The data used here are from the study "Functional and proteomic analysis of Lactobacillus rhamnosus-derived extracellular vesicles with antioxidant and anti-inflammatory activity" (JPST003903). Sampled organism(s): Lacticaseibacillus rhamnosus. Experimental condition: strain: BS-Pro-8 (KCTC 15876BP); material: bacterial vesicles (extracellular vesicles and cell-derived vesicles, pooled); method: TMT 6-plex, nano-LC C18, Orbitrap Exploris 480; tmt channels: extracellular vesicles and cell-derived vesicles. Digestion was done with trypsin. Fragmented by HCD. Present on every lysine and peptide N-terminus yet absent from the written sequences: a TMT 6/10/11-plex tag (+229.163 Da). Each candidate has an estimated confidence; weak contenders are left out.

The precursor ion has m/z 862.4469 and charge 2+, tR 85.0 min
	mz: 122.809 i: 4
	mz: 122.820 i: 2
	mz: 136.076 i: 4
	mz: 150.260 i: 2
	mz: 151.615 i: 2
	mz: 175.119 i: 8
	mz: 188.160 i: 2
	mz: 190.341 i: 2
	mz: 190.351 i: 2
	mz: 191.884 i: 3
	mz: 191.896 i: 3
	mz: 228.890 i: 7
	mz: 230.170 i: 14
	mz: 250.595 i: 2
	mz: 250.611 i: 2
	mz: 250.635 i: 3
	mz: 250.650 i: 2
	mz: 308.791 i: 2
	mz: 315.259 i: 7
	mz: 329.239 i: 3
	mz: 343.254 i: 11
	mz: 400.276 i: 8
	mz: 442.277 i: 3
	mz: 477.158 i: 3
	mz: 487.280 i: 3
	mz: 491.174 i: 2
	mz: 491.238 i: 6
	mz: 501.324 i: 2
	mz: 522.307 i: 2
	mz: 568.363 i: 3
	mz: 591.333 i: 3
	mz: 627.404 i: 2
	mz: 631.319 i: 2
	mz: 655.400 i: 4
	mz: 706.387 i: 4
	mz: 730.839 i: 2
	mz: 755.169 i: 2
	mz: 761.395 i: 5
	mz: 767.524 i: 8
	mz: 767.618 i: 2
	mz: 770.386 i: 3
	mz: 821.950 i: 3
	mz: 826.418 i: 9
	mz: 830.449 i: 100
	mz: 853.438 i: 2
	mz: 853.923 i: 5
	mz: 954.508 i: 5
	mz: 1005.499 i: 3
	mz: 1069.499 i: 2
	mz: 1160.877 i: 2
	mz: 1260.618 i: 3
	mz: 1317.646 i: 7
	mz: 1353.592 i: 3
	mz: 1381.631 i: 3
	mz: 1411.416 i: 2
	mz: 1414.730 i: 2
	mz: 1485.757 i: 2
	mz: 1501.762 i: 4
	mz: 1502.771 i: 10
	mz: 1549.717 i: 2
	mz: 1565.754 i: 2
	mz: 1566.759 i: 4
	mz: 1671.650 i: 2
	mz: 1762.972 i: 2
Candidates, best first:
1) LGPASPSDM(ox)TYLAR | 99%
PTMs: oxidation on M9; Chemical formula: C72[13C]4H123N18[15N]O24S; Theoretical neutral mass: 1722.8814 Da; Backbone bonds with an ion: 7 of 13; Order not fixed by the main ion series: P3-A4, P6-D8, M9-T10, Y11-A13
Peak identities: y1+ at 175.119, y4+ at 522.307, y6+ at 770.386, y9+ at 1069.499, y13+ at 1381.631, b1+ at 343.254, b2+ at 400.276, b4+ at 568.363, b5+ at 655.400, b8+ at 954.508, y6-CH4SO+ at 706.387, y9-CH4SO+ at 1005.499, y12-CH4SO+ at 1260.618, y13-CH4SO+ at 1317.646, a1+ at 315.259, a5+ at 627.404, precursor-CH4SO++ at 830.449, precursor-H2O++ at 853.438, Imm-Y at 136.076, cleaved tag at 230.170